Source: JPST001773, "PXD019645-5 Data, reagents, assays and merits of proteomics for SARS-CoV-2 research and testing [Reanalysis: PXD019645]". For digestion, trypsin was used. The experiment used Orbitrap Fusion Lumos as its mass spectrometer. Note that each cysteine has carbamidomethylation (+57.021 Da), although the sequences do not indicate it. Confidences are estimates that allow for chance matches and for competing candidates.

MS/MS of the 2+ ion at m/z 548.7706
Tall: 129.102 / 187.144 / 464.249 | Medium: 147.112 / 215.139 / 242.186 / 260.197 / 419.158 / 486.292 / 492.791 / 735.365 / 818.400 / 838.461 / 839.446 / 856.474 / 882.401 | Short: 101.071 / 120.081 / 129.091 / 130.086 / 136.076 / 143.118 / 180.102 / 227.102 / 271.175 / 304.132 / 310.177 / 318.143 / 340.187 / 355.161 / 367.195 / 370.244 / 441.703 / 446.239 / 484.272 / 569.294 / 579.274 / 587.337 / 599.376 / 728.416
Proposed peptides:
#1 TLM[Oxidation]GVDPGYK (very strong)
PTMs: oxidation on M3; Elemental formula: C48H77N11O16S; Mass error: -0.4 ppm; Precursor neutral mass: 1095.527 Da; Order not fixed by the main ion series: T1-L2, G4-V5
Matched peaks: 129.10 y1-H2O+; 130.09 y1-NH3+; 136.08 immonium Y; 147.11 y1+; 187.14 a2+; 215.14 b2+; 304.13 int M[Oxidation]GV; 310.18 y2+; 318.14 int PGY; 367.20 y3+; 419.16 int M[Oxidation]GVD; 441.70 y8++; 446.24 y4-H2O+; 464.25 y4+; 569.29 b6-CH4SO+; 579.27 y5+; 735.37 y7+; 818.40 y8-CH4SO+; 882.40 y8+